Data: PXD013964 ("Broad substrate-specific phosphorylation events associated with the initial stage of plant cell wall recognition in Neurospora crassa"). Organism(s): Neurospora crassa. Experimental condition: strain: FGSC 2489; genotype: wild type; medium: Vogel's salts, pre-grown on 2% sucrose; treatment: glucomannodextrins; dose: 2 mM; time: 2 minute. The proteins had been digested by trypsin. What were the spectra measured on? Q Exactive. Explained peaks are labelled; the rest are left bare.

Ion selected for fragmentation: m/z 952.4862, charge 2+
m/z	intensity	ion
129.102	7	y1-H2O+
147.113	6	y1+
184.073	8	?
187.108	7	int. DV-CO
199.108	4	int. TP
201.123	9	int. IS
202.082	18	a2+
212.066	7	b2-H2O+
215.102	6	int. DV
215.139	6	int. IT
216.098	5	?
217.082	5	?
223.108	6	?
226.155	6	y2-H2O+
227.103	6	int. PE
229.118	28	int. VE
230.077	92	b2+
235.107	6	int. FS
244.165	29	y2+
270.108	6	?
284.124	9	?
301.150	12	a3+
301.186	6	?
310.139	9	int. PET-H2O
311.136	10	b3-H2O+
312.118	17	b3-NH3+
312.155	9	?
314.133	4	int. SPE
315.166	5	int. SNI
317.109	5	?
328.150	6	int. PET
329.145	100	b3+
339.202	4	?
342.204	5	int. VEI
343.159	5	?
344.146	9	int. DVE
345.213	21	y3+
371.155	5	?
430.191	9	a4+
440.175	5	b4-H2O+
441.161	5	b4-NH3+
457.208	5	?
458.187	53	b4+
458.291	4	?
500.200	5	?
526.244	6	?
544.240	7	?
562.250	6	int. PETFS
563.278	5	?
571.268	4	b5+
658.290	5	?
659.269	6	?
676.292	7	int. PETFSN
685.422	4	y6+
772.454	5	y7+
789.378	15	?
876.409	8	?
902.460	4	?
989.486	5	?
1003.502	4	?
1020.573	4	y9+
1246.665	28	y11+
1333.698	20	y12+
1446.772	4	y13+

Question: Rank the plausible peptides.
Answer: NDVEISPETFSNIITPK (confident)

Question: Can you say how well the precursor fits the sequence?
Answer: The theoretical m/z is 952.4860, which gives an error of +0.2 ppm.

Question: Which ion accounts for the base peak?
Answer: Peak m/z 329.145 -> b3+: the first 3 residues (NDV), charge 1+.

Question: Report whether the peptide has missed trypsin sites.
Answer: None.